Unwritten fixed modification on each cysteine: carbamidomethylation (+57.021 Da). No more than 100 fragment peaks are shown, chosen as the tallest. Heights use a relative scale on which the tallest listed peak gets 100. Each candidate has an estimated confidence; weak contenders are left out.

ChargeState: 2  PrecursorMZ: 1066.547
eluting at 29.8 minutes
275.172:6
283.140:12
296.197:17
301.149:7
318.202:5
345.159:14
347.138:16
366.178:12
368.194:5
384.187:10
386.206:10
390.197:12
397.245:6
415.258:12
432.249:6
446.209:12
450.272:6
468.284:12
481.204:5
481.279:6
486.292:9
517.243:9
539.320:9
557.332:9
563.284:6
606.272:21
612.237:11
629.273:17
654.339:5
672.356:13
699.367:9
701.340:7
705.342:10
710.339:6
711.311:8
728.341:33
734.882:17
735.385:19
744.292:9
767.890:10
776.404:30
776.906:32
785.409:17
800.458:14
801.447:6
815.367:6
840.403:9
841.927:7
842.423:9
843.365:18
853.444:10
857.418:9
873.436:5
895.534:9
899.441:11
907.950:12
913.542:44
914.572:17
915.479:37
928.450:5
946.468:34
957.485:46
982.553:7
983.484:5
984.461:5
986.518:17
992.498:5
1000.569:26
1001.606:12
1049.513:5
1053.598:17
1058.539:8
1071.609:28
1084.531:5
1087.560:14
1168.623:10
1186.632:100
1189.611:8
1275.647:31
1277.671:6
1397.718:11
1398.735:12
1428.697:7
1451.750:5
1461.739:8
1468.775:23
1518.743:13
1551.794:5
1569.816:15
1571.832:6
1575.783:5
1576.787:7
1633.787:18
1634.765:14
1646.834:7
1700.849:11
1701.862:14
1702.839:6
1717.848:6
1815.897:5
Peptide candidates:
1. VTLTAADKLSADPNATMNVSL 99%
Elemental formula: C90H154N24O33S; From protein: Type VI secretion system-associated protein (MXAN_4807, Q1D305); Precursor neutral mass: 2131.079 Da; Order not fixed by the main ion series: V1-T4, P13-N14, S20-L21
Fragment annotation: internal PNA (283.140), b3-H2O (296.197), internal NVS (301.149), y3 (318.202), internal MNV (345.159), internal TMN (347.138), internal PNAT (384.187), internal AADK (386.206), b4-H2O (397.245), b4 (415.258), y4 (432.249), internal TMNV (446.209), b5-H2O (468.284), b5 (486.292), b6-H2O (539.320), b6 (557.332), y5 (563.284), internal PNATMN (629.273), b7-H2O (654.339), b7 (672.356), b14++ (699.367), b15++ (734.882), b15++ isotope (735.385), b16-H2O++ (776.404), b16-NH3++ (776.906), b16++ (785.409), b8 (800.458), b17-H2O++ (841.927), b17-NH3++ (842.423), b9-H2O (895.534), b18-NH3++ (899.441), b18++ (907.950), b9 (913.542), y9-H2O (928.450), y9 (946.468), b19++ (957.485), b10-H2O (982.553), b20-NH3++ (992.498), b10 (1000.569), b11-H2O (1053.598), b11 (1071.609), b12-H2O (1168.623), b12 (1186.632), b14 (1397.718), b15-NH3 (1451.750), b15 (1468.775), b16-H2O (1551.794), b16 (1569.816), y15 (1575.783), y15 isotope (1576.787), y16 (1646.834), b17 (1700.849), b17 isotope (1701.862), y17 (1717.848)

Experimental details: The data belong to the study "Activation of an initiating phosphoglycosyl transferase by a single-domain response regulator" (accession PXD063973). Taxon: Myxococcus xanthus DK 1622. Sample conditions: strain: DK1622 background; material: cells. Enzyme used for proteolysis: trypsin. Mass spectrometer: Orbitrap Exploris 480. Fragmentation method: HCD.